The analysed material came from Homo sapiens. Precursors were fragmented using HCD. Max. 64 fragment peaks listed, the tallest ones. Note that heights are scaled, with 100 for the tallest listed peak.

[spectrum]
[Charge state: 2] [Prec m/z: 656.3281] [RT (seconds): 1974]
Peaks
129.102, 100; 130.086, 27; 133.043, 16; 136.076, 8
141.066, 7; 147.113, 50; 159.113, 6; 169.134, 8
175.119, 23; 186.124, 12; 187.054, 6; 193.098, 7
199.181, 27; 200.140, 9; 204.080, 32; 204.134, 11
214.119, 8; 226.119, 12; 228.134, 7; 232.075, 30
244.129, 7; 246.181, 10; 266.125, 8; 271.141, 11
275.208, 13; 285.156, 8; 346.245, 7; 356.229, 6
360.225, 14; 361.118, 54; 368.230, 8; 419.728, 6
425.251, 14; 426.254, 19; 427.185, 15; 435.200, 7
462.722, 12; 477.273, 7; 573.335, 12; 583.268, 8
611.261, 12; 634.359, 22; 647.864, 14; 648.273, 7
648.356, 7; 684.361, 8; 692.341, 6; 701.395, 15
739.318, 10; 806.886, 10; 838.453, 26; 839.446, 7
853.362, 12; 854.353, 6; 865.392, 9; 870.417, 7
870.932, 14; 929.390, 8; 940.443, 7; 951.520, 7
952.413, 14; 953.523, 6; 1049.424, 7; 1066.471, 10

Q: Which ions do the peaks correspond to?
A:
147.11: y1
246.18: y2
360.23: y3
573.34: y5
701.40: y6
838.45: y7
419.73: y7(2+)
232.08: b2
361.12: b3
611.26: b5
739.32: b6
853.36: b7
427.19: b7(2+)
1066.47: b9
583.27: b10(2+)
129.10: y1-H2O
130.09: y1-NH3
684.36: y6-NH3
133.04: a1
204.08: a2
186.12: int NV-CO
214.12: int NV
266.13: int HQ

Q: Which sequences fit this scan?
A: C[+57.0215]AELHQNVNVK, very strong, 99%

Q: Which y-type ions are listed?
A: y1, y2, y3, y5, y6 and y7.

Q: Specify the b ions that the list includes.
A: b2, b3, b5, b6, b7, b9 and b10.